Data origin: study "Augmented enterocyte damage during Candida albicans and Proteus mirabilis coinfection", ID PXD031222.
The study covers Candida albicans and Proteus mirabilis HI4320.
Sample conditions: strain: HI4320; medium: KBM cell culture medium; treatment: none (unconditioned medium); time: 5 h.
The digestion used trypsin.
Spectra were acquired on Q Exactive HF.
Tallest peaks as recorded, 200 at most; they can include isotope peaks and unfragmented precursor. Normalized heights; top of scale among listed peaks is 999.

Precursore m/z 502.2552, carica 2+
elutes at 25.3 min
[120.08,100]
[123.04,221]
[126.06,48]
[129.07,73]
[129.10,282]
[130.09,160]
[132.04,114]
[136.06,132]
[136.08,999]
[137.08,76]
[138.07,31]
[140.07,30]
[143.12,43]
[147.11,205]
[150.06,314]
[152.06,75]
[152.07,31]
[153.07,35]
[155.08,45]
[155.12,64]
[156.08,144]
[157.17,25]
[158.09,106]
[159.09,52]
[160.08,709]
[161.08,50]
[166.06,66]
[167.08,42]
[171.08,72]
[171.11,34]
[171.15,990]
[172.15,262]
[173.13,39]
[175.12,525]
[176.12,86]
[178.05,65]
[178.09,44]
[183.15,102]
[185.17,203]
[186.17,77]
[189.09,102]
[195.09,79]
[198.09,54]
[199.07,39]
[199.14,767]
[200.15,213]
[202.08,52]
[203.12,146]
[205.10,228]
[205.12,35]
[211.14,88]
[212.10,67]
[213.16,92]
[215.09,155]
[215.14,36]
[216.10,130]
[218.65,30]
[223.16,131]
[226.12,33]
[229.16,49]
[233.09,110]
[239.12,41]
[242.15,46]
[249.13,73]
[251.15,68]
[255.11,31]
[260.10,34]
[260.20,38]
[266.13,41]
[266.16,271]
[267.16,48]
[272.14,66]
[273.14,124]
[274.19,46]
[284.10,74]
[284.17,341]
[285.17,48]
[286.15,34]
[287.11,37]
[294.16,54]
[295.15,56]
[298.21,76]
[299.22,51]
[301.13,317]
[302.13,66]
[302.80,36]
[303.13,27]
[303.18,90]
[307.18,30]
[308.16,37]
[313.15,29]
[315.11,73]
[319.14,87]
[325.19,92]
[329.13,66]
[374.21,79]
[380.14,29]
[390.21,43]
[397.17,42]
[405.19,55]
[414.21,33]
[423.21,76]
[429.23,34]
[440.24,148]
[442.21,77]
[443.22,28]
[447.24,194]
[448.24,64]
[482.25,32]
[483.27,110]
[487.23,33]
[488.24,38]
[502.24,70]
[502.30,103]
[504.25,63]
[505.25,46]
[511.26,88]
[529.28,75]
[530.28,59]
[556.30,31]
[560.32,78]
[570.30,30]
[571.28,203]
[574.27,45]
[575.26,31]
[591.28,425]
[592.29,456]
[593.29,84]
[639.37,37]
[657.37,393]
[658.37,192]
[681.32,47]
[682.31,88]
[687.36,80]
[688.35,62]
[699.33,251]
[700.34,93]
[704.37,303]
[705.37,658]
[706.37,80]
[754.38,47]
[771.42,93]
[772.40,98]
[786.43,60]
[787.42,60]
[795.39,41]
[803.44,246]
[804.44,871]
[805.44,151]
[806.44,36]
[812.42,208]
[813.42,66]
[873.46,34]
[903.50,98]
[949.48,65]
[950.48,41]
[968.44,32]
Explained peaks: 147.11 [y1] | 284.17 [y2] | 447.24 [y3] | 560.32 [y4] | 657.37 [y5] | 771.42 [y6] | 233.09 [b2] | 129.10 [y1-18] | 130.09 [y1-17] | 266.16 [y2-18] | 429.23 [y3-18] | 754.38 [y6-17] | 215.09 [b2-18] | 329.13 [b3-18] | 205.10 [a2] | 319.14 [a3] | 136.08 [imm(Y)] | 137.08 [imm(Y) 13C] | 267.16 [y2-18 13C] | 285.17 [y2 13C] | 448.24 [y3 13C] | 658.37 [y5 13C]
Proposed peptide: MTNPLYHK [0.99]
Mods: none; Elemental formula: C45H70N12O12S; Calculated monoisotopic mass: 1002.4957 Da; Error: +0.2 ppm; Explained intensity: 21%; Cleavages seen: 6 of 7; Taxon: Proteus mirabilis
Apparently also in the isolation window: VVVLSNTNR (2+), giving 175.12 [y1] | 199.14 [b2] | 298.21 [b3] | 390.21 [y3] | 504.25 [y4] | 591.28 [y5] | 704.37 [y6] | 803.44 [y7]